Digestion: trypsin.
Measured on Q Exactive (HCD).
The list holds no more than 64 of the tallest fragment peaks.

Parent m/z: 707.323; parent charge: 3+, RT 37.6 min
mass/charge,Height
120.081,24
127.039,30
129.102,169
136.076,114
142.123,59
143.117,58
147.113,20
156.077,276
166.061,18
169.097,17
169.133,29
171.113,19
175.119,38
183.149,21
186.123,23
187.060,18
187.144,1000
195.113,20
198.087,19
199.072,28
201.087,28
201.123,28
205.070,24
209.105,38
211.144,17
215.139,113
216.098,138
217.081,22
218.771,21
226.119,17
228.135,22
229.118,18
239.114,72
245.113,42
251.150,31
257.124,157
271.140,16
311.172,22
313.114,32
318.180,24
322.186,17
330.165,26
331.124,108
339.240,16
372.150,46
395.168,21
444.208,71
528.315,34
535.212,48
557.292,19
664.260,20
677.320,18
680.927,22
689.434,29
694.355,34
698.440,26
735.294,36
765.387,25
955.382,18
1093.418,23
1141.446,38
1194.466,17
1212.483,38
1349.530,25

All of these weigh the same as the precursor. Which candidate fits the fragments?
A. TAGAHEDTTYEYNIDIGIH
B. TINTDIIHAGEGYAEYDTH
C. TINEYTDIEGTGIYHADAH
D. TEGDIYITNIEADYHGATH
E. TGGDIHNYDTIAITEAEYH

B (TINTDIIHAGEGYAEYDTH).

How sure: 0.98
Fragment matches: 187.14 = a2 | 156.08 = y1 | 257.12 = y2 | 216.10 = int. NT | 136.08 = imm Y | 215.14 = b2 | 331.12 = int. NTD | 239.11 = y2-H2O | 444.21 = int. INTD | 535.21 = y4 | 372.15 = y3 | 209.11 = int. HA | 1212.48 = y11 | 1141.45 = y10 | 735.29 = y6 | 313.11 = int. NTD-H2O | 251.15 = int. IH | 201.12 = int. DI-CO | 201.09 = int. AE | 199.07 = int. TD-H2O | 330.17 = int. TDI | 1349.53 = y12 | 228.14 = int. IN | 311.17 = b3-H2O | 217.08 = int. TD | 395.17 = int. HAGE | 664.26 = y5 | 198.09 = int. NT-H2O | 955.38 = y8 | 229.12 = int. DI | 322.19 = int. IHA | 1194.47 = y11-H2O